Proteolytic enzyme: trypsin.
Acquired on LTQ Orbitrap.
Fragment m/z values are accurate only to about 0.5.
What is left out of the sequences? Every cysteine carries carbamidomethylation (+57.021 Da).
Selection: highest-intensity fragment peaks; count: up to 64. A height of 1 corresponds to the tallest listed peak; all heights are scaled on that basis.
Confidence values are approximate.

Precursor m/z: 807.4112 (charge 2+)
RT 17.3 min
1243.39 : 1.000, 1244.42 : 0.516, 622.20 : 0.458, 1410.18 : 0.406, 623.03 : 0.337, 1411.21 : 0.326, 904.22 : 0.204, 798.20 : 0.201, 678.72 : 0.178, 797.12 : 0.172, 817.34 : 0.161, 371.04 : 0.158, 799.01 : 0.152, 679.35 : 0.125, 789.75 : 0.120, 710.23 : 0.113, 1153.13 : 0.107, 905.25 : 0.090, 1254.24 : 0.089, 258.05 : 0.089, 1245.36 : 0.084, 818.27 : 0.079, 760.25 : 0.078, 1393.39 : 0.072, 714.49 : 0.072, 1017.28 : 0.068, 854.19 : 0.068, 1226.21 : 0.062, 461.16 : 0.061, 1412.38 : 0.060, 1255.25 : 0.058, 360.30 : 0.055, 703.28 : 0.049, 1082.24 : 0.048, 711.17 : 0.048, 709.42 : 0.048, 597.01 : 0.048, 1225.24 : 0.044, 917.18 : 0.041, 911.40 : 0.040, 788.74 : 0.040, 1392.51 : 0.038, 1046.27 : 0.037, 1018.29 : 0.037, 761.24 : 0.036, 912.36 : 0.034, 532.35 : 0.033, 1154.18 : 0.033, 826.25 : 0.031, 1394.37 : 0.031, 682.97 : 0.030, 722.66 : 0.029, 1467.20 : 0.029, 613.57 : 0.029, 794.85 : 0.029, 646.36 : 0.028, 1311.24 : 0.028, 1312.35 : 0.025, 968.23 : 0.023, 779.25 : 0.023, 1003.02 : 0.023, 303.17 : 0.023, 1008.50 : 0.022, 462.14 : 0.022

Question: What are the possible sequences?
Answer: DAALPELSGGGNATGVGK
Estimated confidence: 99%

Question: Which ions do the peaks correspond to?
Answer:
y3: 303.17
y5: 461.16
y7: 646.36
y8: 703.28
y9: 760.25
y10: 817.34
y11: 904.22
y12: 1017.28
y14: 1243.39
y14 2+: 622.20
y15 2+: 678.72
b3: 258.05
b4: 371.04
b6: 597.01
b7: 710.23
b8: 797.12
b9: 854.19
b10: 911.40
b11: 968.23
b12: 1082.24
b13: 1153.13
b14: 1254.24
b8-H2O: 779.25
b16-H2O: 1392.51
b16-NH3: 1393.39
a9: 826.25
parent-H2O 2+: 798.20
y5 isotope: 462.14
b7 isotope: 711.17
y9 isotope: 761.24
y10 isotope: 818.27
y11 isotope: 905.25
y12 isotope: 1018.29
b13 isotope: 1154.18
y14 isotope: 1244.42
b14 isotope: 1255.25
b16-NH3 isotope: 1394.37

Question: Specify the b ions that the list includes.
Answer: b3, b4, b6, b7, b8, b9, b10, b11, b12, b13 and b14.